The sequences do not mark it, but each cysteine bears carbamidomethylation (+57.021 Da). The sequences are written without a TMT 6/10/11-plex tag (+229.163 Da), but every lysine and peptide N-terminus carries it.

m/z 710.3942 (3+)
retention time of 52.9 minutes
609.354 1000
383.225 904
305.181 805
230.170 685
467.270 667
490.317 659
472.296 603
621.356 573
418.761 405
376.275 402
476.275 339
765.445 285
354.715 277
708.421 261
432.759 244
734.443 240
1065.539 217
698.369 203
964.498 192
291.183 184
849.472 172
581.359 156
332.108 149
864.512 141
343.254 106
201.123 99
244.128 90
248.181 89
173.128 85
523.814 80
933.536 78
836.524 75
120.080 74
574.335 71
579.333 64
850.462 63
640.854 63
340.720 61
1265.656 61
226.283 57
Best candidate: LEHVGVSLTDDLMNK, probability 0.99
Modified residues: only the fixed ones
Elemental formula: C87[13C]8H159N21[15N]2O29S
Calculated mass: 2128.1604 Da
Precursor error: +0.2 ppm
Backbone bonds with an ion: 14 of 14
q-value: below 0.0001
Organism: Homo sapiens
Neutral mass: 2128.161 Da
Order taken from the database: none
Assigned peaks: 173.128 (internal SL-CO), 201.123 (internal SL), 230.170 (intact tag), 244.128 (internal GVS), 305.181 (b3²⁺), 332.108 (internal TDD), 343.254 (b1), 354.715 (b4²⁺), 376.275 (y1), 383.225 (b5²⁺), 432.759 (b6²⁺), 467.270 (b7-H2O²⁺), 472.296 (b2), 476.275 (b7²⁺), 490.317 (y2), 523.814 (b8-H2O²⁺), 574.335 (b9-H2O²⁺), 581.359 (a3), 609.354 (b3), 621.356 (y3), 640.854 (b10²⁺), 698.369 (b11²⁺), 708.421 (b4), 734.443 (y4), 765.445 (b5), 849.472 (y5), 864.512 (b6), 933.536 (b7-H2O), 964.498 (y6), 1065.539 (y7), 1265.656 (y9)

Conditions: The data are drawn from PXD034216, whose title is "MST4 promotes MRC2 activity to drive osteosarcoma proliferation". Sample: Homo sapiens. Proteolysis: trypsin. Spectra were recorded on Orbitrap Fusion using HCD fragmentation.